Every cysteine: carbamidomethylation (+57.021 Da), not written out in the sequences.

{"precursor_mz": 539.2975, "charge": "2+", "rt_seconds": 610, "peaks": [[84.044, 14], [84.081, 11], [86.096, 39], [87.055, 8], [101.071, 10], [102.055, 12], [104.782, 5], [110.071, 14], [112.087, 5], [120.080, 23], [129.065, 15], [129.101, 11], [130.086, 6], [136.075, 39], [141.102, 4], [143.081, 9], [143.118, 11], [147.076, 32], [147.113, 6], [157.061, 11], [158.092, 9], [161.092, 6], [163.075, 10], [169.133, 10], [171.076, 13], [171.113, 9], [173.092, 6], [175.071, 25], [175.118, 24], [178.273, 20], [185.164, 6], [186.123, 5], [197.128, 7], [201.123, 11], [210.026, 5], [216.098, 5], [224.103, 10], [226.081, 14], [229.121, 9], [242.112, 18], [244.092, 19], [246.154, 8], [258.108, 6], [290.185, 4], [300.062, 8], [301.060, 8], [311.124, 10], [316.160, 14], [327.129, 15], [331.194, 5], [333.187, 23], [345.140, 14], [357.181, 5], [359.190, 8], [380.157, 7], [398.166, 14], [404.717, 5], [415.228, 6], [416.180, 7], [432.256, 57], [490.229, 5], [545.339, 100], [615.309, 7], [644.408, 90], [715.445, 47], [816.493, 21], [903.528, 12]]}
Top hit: SSSTAVIVSAR (confidence 99%)
Modified residues: none
Elemental formula: C44H80N14O17
Theoretical neutral mass: 1076.5826 Da
Error: -2.0 ppm
Explained intensity: 58%
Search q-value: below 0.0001
Organism: Homo sapiens
Neutral mass: 1076.580 Da
Termini: one end was not made by the enzyme
Assignments:
86.096: Imm-L/I
112.087: Imm-R-NH3
143.118: internal AV-CO
147.076: a(2)
157.061: b(2)-H2O
158.092: y(1)-NH3
171.113: internal AV
173.092: internal TA
175.071: b(2)
175.118: y(1)
244.092: b(3)-H2O
246.154: y(2)
316.160: y(3)-NH3
333.187: y(3)
345.140: b(4)-H2O
359.190: internal STAV
415.228: y(4)-NH3
416.180: b(5)-H2O
432.256: y(4)
545.339: y(5)
644.408: y(6)
715.445: y(7)
816.493: y(8)
903.528: y(9)

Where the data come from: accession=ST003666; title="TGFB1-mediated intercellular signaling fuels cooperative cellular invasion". Organism: Homo sapiens. Recorded for this sample: material: conditioned medium; strain: follower subpopulation. Peptides were generated by digestion with trypsin. Recorded with HCD fragmentation (instrument: Thermo Orbitrap Fusion Lumos Tribrid).